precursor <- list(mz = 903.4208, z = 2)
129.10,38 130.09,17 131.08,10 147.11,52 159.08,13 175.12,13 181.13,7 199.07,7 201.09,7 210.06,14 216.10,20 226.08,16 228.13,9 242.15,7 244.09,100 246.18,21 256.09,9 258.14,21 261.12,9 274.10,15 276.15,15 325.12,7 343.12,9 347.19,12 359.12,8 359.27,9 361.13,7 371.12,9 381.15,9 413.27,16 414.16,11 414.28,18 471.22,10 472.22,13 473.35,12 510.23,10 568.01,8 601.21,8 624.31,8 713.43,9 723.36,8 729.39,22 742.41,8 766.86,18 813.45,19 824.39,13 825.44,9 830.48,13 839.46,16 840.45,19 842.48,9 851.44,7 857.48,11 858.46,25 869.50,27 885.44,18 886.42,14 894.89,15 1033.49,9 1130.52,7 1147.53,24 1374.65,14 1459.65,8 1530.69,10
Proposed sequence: SADSANLNASRDEQAEK
Probability correct: 99%
Mods: none; Chemical formula: C70H116N24O32; Precursor mass error: +4.6 ppm
Explained peaks: 147.11 (y1), 276.15 (y2), 347.19 (y3), 1033.49 (y9), 1147.53 (y10), 1374.65 (y12), 723.36 (y13++), 766.86 (y14++), 824.39 (y15++), 159.08 (b2), 274.10 (b3), 361.13 (b4), 1459.65 (b14), 1530.69 (b15), 129.10 (y1-H2O), 130.09 (y1-NH3), 258.14 (y2-H2O), 1130.52 (y10-NH3), 256.09 (b3-H2O), 343.12 (b4-H2O), 414.16 (b5-H2O), 131.08 (a2), 894.89 (precursor-NH3++)

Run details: Species listed for the study: Caenorhabditis elegans and Homo sapiens. For digestion, trypsin was used. Spectra from Q Exactive HF, fragmentation method HCD.